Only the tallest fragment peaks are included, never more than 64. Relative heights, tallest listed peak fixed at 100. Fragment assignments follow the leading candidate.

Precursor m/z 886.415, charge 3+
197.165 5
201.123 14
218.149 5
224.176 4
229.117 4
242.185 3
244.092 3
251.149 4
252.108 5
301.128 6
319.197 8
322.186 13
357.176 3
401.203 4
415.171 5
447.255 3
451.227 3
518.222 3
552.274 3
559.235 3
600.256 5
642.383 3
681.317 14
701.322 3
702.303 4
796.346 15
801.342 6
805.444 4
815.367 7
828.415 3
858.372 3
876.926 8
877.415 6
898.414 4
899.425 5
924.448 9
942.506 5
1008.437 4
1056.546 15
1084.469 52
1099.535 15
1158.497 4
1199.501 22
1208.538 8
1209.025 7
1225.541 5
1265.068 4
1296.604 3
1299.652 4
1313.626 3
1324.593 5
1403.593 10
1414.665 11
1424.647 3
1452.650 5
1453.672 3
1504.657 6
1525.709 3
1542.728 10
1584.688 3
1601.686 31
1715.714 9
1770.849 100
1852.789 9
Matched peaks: {"internal LD-CO": 201.123, "b2-H2O": 224.176, "internal LD": 229.117, "b2": 242.185, "internal HN": 252.108, "internal YH": 301.128, "y2": 322.186, "internal TALD": 401.203, "internal YHN": 415.171, "y3": 451.227, "internal PTGFN[+0.9840]": 518.222, "y4": 552.274, "y9++": 600.256, "b6": 642.383, "y5": 681.317, "y11++": 702.303, "y6": 796.346, "y13++": 801.342, "b7": 805.444, "y14++": 858.372, "y7": 924.448, "b8": 942.506, "y16++": 1008.437, "b9": 1056.546, "y8": 1084.469, "y9": 1199.501, "y20++": 1208.538, "y21++": 1265.068, "y11": 1403.593, "y12": 1504.657, "y13-NH3": 1584.688, "y13": 1601.686, "y14": 1715.714, "y15": 1852.789}
Best candidate: KLTALDYHNPTGFN[+0.9840]C[+57.0215]KDETEFR [99%]
Modified residues: deamidation on N14 and carbamidomethylation on C15
Molecular formula: C116H173N31O39S
Bond coverage: 16 of 21
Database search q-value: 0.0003
Measured neutral mass: 2656.223 Da
Residues the ladder does not order: T3-D6, G12-F13, F21-R22

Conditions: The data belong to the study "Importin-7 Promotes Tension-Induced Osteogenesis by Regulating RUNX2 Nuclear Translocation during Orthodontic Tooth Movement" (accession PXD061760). This sample is of Rattus norvegicus origin. Sample details: material: bone marrow mesenchymal stem cells (lysate); pull-down: anti-IPO7 antibody; extract: immunoprecipitate. Proteolysis: trypsin. The peptides were measured on Q Exactive. Multiply charged fragments may be listed at their singly charged m/z, since the data were charge-deconvoluted.